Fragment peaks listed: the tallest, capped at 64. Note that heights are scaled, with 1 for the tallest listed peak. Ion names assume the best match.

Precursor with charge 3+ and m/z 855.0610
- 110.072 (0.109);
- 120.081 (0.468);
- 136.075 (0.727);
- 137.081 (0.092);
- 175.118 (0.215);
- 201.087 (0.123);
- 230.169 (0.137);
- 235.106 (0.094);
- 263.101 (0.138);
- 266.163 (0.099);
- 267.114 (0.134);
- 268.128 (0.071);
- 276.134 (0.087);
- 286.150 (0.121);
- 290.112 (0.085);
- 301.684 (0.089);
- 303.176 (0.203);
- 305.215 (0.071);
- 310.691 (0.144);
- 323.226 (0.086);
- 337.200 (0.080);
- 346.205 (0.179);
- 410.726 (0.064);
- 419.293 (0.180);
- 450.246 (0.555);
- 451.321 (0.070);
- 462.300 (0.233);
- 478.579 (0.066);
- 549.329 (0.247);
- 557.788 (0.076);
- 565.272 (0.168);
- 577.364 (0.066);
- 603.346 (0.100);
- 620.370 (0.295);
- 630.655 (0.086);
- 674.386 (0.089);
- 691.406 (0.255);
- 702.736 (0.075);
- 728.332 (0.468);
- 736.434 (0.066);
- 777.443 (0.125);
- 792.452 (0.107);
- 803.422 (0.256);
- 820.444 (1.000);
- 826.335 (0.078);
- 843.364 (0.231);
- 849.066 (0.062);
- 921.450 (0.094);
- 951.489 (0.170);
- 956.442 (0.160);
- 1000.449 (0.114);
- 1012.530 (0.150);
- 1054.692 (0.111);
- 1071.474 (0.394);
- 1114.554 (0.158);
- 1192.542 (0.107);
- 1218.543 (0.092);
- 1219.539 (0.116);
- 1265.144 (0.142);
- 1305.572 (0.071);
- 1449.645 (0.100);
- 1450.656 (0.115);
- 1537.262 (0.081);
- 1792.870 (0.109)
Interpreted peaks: y1 = 175.118, y2 = 303.176, y3 = 450.246, y4 = 565.272, y5 = 728.332, y6 = 843.364, y7 = 956.442, y8 = 1071.474, y9 = 1218.543, y10 = 1305.572, y12 = 1449.645, b1 = 462.300, b2 = 549.329, b3 = 620.370, b3 2+ = 310.691, b4 = 691.406, b4 2+ = 346.205, b5 = 820.444, b5 2+ = 410.726, b6 = 951.489, b7 = 1114.554, b7 2+ = 557.788, y2-NH3 = 286.150, y6-NH3 = 826.335, b2-H2O 2+ = 266.163, b3-NH3 = 603.346, b3-H2O 2+ = 301.684, b4-NH3 = 674.386, b4-H2O 2+ = 337.200, b5-NH3 = 803.422, a5 = 792.452, prec-H2O 3+ = 849.066, int. AE = 201.087, int. SF = 235.106, int. FD = 263.101, int. FQ = 276.134, imm. F = 120.081, imm. Y = 136.075, tag ion = 305.215, y9 isotope = 1219.539, y12 isotope = 1450.656
Leading candidate: [TMTpro]-R[Deamidated]SAAEMYGSSFDLDYDFQR (0.90)
Modified residues: a TMTpro tag on the N-terminus and citrullination on R1 | Share of listed intensity explained: 78% | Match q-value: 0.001 | Protein match: Isoform C1 of Heterogeneous nuclear ribonucleoproteins C1/C2 (HNRNPC, P07910-2) | Stretches of unproven order: G8-S9

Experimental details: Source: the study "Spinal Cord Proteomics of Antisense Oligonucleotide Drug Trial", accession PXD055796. Species of origin: Homo sapiens. The sample: run type: fraction series; material: spinal cord tissue; extract: high-pH reversed-phase peptide fraction; fraction: 55. Cleavage enzyme: trypsin. Run on Orbitrap Astral, fragmented with HCD.